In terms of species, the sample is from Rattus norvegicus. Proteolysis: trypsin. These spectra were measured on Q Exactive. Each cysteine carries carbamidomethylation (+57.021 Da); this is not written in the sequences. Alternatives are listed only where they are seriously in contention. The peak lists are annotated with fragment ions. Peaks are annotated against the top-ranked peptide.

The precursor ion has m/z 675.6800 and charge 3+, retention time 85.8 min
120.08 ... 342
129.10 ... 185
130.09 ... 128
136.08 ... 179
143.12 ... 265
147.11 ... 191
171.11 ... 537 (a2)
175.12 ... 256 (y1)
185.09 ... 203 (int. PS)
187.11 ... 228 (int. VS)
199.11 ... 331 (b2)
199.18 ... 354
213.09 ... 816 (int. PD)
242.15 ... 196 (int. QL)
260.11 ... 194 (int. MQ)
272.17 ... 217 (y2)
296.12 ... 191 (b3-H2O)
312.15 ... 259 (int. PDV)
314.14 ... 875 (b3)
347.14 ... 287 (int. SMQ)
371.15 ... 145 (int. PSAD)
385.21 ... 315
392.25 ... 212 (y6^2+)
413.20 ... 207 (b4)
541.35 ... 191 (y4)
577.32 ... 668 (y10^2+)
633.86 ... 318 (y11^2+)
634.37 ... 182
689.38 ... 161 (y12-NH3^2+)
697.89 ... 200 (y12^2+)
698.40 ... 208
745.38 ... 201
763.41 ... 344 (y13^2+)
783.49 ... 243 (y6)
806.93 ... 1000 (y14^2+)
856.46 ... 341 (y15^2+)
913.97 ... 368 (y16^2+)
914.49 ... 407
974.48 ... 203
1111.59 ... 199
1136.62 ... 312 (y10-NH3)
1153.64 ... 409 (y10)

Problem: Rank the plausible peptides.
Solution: TPDVSMQLPSADLELRPR 90%

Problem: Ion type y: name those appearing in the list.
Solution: y1, y2, y4, y6, y10, y11, y12, y13, y14, y15 and y16.